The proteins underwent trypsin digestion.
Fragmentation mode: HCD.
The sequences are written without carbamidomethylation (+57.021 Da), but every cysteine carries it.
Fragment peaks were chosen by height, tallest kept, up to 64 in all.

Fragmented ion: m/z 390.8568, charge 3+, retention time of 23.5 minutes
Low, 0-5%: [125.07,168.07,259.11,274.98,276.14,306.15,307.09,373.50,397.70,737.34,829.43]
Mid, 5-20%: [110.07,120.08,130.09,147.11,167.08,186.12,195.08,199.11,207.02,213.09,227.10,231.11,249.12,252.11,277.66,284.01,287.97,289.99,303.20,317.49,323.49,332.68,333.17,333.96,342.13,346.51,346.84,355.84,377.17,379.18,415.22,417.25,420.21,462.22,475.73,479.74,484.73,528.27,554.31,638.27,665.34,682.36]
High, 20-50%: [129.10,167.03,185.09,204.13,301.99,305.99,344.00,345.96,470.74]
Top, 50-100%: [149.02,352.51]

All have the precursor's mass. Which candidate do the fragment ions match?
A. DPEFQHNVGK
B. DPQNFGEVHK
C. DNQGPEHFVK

DPEFQHNVGK, candidate A. In terms of matched b and y ions, the counts are 13 for A, 4 for B and 2 for C.

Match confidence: almost certain
Assigned peaks:
y9+++: 352.51
y8-H2O++: 470.74
a2: 185.09
y2: 204.13
y1-H2O: 129.10
y5: 554.31
y4: 417.25
y7++: 415.22
immonium H: 110.07
y6-NH3++: 333.17
y8++: 479.74
immonium F: 120.08
b2: 213.09
y3: 303.20
y1-NH3: 130.09
y1: 147.11
y2-H2O: 186.12
y9++: 528.27
y5++: 277.66
y6: 682.36
y6-NH3: 665.34
b3: 342.13
b2-H2O: 195.08
y7: 829.43